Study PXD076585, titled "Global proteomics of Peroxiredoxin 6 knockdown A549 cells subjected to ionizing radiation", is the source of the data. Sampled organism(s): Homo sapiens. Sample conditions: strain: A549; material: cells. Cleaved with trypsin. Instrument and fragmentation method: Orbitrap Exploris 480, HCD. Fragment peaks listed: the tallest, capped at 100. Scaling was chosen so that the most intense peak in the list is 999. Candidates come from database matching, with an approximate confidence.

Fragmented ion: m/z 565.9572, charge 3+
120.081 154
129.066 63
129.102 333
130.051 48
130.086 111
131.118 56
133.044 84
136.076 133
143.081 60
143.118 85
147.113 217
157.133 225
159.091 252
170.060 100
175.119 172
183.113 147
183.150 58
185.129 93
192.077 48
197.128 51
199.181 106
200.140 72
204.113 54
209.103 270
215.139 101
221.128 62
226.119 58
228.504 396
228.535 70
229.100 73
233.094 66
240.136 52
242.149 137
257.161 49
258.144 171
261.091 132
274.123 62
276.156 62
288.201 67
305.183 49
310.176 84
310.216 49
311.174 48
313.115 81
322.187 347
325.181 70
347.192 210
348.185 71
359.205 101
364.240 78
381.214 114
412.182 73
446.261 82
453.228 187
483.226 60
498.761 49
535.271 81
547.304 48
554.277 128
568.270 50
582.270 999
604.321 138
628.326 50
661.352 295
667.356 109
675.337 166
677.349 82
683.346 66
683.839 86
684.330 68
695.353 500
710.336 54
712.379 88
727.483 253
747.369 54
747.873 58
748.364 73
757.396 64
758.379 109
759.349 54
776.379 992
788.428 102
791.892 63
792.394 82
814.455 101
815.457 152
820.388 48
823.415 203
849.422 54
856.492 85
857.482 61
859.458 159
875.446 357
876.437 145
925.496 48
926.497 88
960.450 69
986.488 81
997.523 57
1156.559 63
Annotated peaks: 175.119 = y1 +R; 675.337 = y6; 788.428 = y7 +I; 859.458 = y8 +A; 498.761 = y9^2 +H; 1156.559 = y10 +C[Carbamidomethyl]; 628.326 = y11^2 +V; 791.892 = y14^2 +AQQ; 185.129 = b2 +LA; 683.346 = y12-H2O^2; 683.839 = y12-NH3^2; 747.369 = y13-H2O^2; 747.873 = y13-NH3^2; 820.388 = b7-NH3; 695.353 = b13-NH3^2; 157.133 = a2; 133.044 = C(cam) immonium; 792.394 = y14^2+i
Suggested sequence: LAQQVC[Carbamidomethyl]HAIANISDR
Certainty: almost certain
Molecular formula: C70H118N24O23S; Calculated monoisotopic mass: 1694.8522 Da; Observed mass: 1694.850 Da; Order taken from the database: A10-D14